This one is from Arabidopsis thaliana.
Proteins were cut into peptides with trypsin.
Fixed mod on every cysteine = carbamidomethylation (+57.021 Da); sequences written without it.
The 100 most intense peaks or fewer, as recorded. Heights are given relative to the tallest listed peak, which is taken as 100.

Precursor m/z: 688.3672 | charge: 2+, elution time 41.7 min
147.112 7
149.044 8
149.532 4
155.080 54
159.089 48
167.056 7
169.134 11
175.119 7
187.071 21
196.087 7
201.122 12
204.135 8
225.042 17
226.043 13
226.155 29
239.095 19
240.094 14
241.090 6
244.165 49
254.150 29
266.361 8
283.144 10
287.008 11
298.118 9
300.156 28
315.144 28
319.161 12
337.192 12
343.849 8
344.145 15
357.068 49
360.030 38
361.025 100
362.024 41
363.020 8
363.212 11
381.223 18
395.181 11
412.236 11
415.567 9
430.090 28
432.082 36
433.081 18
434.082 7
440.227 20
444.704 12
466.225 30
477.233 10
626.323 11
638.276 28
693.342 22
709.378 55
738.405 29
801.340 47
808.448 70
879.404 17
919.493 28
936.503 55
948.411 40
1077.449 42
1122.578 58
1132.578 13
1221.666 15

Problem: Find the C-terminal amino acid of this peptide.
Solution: That is lysine (K).

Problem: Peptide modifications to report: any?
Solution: No modification to report.

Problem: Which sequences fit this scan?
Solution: GPVWQVAWAHPK, 99%

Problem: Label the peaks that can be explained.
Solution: 147.112 [y1], 155.080 [b2], 159.089 [imm W], 226.155 [a3], 244.165 [y2], 254.150 [b3], 363.212 [y3-H2O], 381.223 [y3], 395.181 [int WAH], 412.236 [a4], 440.227 [b4], 709.378 [y6], 738.405 [b7], 808.448 [y7], 919.493 [y8-NH3], 936.503 [y8], 1122.578 [y9], 1132.578 [b10], 1221.666 [y10]

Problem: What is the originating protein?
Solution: Protein transport protein SEC13 homolog A (SEC13A, Q9SRI1), residues 57 to 68.